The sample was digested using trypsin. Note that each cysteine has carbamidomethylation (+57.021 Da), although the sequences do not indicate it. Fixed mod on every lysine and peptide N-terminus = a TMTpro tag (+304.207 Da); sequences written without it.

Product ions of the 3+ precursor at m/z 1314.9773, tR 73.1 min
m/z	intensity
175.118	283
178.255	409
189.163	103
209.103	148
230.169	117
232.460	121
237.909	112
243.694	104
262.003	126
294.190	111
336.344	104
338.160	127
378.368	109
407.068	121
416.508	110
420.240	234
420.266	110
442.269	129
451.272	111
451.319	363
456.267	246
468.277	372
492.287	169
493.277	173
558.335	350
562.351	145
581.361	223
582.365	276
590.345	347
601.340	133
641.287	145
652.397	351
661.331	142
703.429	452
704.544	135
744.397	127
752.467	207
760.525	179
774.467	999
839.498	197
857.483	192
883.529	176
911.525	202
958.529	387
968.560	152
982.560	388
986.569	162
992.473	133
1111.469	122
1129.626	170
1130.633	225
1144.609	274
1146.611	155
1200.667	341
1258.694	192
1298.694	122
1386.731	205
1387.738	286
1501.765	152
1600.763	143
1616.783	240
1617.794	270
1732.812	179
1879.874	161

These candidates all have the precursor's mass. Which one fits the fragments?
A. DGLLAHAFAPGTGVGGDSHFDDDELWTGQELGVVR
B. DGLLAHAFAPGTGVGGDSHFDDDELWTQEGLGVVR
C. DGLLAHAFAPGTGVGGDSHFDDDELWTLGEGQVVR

Option C. Matched b and y ion counts: 16 for A, 16 for B and 18 for C.

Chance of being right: 99%
Interpreted peaks:
774.467	b5
703.429	b4
982.560	b7
958.529	y9
558.335	y5
590.345	b3
1200.667	b9
1387.738	y12 13C
175.118	y1
1144.609	y10
1617.794	y14 13C
456.267	b6++
1616.783	y14
420.240	b1
1130.633	b8 13C
1386.731	y12
911.525	b6
857.483	y8
883.529	a6
1129.626	b8
1501.765	y13
209.103	AH internal
562.351	a3
744.397	y7